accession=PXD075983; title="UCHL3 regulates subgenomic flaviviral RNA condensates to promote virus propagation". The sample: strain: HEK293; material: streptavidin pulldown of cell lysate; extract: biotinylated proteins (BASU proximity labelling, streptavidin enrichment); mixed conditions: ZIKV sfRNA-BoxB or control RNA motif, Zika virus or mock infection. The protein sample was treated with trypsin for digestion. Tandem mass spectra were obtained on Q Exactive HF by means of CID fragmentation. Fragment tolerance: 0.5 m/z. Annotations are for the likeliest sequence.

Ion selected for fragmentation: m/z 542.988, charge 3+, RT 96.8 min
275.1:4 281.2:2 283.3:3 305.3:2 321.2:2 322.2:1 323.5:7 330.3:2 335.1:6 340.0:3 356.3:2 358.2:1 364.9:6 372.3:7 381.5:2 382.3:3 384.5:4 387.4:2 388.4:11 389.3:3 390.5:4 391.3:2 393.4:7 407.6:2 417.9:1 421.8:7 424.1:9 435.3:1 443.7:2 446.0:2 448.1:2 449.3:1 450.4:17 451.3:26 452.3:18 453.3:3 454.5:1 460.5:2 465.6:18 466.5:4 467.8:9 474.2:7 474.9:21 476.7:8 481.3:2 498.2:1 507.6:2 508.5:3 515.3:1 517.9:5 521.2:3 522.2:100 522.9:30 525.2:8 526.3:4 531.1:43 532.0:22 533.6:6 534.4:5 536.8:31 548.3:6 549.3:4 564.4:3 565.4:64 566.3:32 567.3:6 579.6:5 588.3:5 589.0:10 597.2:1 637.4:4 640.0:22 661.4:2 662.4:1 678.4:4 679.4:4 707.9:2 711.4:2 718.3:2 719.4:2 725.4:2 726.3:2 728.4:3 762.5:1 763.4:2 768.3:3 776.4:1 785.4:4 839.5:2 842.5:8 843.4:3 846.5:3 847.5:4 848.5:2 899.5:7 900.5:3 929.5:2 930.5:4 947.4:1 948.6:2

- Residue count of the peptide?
  9 residues long.

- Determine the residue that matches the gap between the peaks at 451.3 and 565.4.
  The residue mass of asparagine (N) is 114.0, which matches the gap of 114.1.

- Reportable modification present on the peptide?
  Yes, record a TMTpro tag on the N-terminus and a TMTpro tag on K9.

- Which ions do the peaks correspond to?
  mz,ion
565.4,y2
566.3,y2 isotope
536.8,precursor-H2O 3+
451.3,y1
450.4,b6 2+
589.0,b8 2+
842.5,b5
899.5,b6
548.3,y2-NH3
588.3,y8 2+
785.4,y4
843.4,b5 isotope
728.4,y3
900.5,b6 isotope
711.4,y3-NH3

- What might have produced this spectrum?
  [TMTpro]-FPPPVGYNK[TMTpro] (99%)